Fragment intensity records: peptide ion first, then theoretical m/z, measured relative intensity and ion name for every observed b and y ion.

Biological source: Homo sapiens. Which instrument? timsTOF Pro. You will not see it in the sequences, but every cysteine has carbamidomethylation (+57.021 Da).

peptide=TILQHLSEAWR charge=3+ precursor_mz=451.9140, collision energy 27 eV
Peak: 361.198 / 54 y2
Peak: 432.235 / 24 y3
Peak: 449.730 / 92 y7++
Peak: 513.759 / 100 y8++
Peak: 561.278 / 54 y4
Peak: 570.301 / 65 y9++
Peak: 648.310 / 95 y5
Peak: 761.394 / 60 y6
Peak: 898.453 / 69 y7
Peak: 1026.512 / 61 y8

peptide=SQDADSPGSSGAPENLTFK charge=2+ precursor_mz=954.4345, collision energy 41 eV
Peak: 395.229 / 100 y3
Peak: 402.162 / 96 b4
Peak: 508.313 / 61 y4
Peak: 517.189 / 83 b5
Peak: 604.221 / 68 b6
Peak: 622.356 / 62 y5
Peak: 758.295 / 53 b8
Peak: 845.327 / 9 b9
Peak: 848.451 / 9 y7
Peak: 919.488 / 66 y8
Peak: 932.359 / 52 b10
Peak: 976.510 / 73 y9
Peak: 1060.418 / 48 b12
Peak: 1063.542 / 39 y10
Peak: 1150.574 / 56 y11
Peak: 1207.595 / 47 y12
Peak: 1304.648 / 51 y13
Peak: 1400.556 / 31 b15

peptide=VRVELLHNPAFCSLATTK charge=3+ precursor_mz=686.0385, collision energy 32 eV
Peak: 349.208 / 40 y3
Peak: 424.261 / 42 b7++
Peak: 481.283 / 100 b8++
Peak: 484.288 / 32 b4
Peak: 529.809 / 80 b9++
Peak: 548.279 / 55 y10++
Peak: 565.327 / 60 b10++
Peak: 597.372 / 38 b5
Peak: 605.300 / 43 y11++
Peak: 638.862 / 45 b11++
Peak: 673.830 / 87 y12++
Peak: 710.456 / 48 b6
Peak: 762.393 / 47 b13++
Peak: 780.392 / 34 y7
Peak: 847.515 / 36 b7
Peak: 927.460 / 36 y8
Peak: 961.558 / 39 b8
Peak: 998.498 / 50 y9
Peak: 1058.611 / 34 b9
Peak: 1095.550 / 35 y10
Peak: 1129.648 / 27 b10

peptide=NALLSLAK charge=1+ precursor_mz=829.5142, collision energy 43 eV
Peak: 331.234 / 43 y3
Peak: 412.255 / 51 b4
Peak: 418.266 / 62 y4
Peak: 499.287 / 49 b5
Peak: 531.350 / 60 y5
Peak: 612.372 / 33 b6
Peak: 644.434 / 49 y6
Peak: 683.409 / 100 b7
Peak: 715.471 / 28 y7

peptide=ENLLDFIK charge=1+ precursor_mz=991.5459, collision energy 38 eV
Peak: 407.265 / 100 y3
Peak: 470.261 / 48 b4
Peak: 522.292 / 60 y4
Peak: 585.288 / 78 b5
Peak: 635.376 / 62 y5
Peak: 732.356 / 72 b6
Peak: 748.460 / 40 y6
Peak: 845.440 / 16 b7
Peak: 862.503 / 36 y7

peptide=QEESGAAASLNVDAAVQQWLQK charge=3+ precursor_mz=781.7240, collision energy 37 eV
Peak: 415.730 / 27 y6++
Peak: 465.264 / 55 y7++
Peak: 673.279 / 26 b7
Peak: 830.452 / 100 y6
Peak: 831.348 / 5 b9
Peak: 871.465 / 22 y16++
Peak: 929.520 / 29 y7
Peak: 944.432 / 18 b10
Peak: 1000.557 / 24 y8
Peak: 1414.645 / 8 b15

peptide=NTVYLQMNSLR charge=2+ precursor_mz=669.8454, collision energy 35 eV
Peak: 315.166 / 100 b3
Peak: 375.235 / 67 y3
Peak: 591.314 / 85 b5
Peak: 620.318 / 79 y5
Peak: 748.377 / 56 y6
Peak: 861.461 / 41 y7
Peak: 1024.524 / 44 y8
Peak: 1123.593 / 49 y9

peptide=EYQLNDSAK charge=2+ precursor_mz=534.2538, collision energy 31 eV
Peak: 305.182 / 41 y3
Peak: 420.209 / 48 y4
Peak: 421.172 / 24 b3
Peak: 534.252 / 39 y5
Peak: 534.256 / 39 b4
Peak: 647.336 / 100 y6
Peak: 775.394 / 54 y7
Peak: 938.458 / 20 y8

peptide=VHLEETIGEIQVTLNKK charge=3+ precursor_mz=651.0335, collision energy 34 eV
Peak: 275.208 / 37 y2
Peak: 479.261 / 38 b4
Peak: 502.335 / 31 y4
Peak: 504.753 / 51 b9++
Peak: 603.382 / 49 y5
Peak: 608.304 / 32 b5
Peak: 702.451 / 49 y6
Peak: 709.352 / 55 b6
Peak: 822.436 / 100 b7
Peak: 830.509 / 31 y7
Peak: 857.983 / 46 y15++
Peak: 879.457 / 35 b8
Peak: 943.594 / 63 y8
Peak: 1008.500 / 41 b9
Peak: 1072.636 / 24 y9
Peak: 1121.584 / 25 b10
Peak: 1129.658 / 22 y10
Peak: 1343.789 / 47 y12

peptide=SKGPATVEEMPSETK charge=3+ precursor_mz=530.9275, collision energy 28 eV
Peak: 248.160 / 41 y2
Peak: 377.203 / 100 y3
Peak: 441.246 / 73 b5
Peak: 450.227 / 77 b9++
Peak: 464.235 / 58 y4
Peak: 542.293 / 79 b6
Peak: 561.288 / 73 y5
Peak: 641.362 / 73 b7
Peak: 692.328 / 55 y6
Peak: 770.404 / 41 b8
Peak: 821.371 / 20 y7
Peak: 899.447 / 29 b9
Peak: 950.414 / 68 y8
Peak: 1030.487 / 57 b10
Peak: 1049.482 / 24 y9